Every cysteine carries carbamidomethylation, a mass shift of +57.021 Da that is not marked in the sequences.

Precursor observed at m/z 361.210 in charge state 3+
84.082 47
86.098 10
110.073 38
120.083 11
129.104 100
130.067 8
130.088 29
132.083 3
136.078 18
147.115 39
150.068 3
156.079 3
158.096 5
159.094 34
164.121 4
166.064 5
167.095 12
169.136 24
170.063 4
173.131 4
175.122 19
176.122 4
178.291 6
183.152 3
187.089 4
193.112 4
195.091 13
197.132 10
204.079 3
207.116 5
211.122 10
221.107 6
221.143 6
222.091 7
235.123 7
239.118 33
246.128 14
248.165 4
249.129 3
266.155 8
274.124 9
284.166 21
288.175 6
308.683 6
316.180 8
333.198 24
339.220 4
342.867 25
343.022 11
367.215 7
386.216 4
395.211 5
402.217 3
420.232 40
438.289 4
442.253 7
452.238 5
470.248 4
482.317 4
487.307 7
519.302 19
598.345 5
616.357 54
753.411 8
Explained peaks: 147.115 = y1 +K | 333.198 = y2 +W | 420.232 = y3 +S | 519.302 = y4 +V | 616.357 = y5 +P | 308.683 = y5++ | 753.411 = y6 +H | 129.104 = y1-H2O | 130.088 = y1-NH3 | 402.217 = y3-H2O | 598.345 = y5-H2O | 266.155 = int. PVS-H2O | 284.166 = int. PVS | 367.215 = int. KTH | 470.248 = int. PVSW | 84.082 = immonium K-NH3 | 110.073 = immonium H | 159.094 = immonium W
Match: VKTHPVSWK
Confidence in the match: firm
Mods: none
Calculated mass: 1080.6080 Da
Share of listed intensity explained: 56%
Backbone bonds with an ion: 6 of 8
Observed mass: 1080.608 Da
Stretches of unproven order: V1-T3

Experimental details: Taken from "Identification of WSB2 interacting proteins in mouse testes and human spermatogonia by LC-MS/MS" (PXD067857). The study covers Homo sapiens and Mus musculus. Sample conditions: material: testis lysate; treatment: control IgG pull-down. Protease used: trypsin. Instrument for these spectra: Orbitrap Fusion Lumos. The peak lists were processed by MaxQuant, which moves fragments of known charge to their 1+ m/z.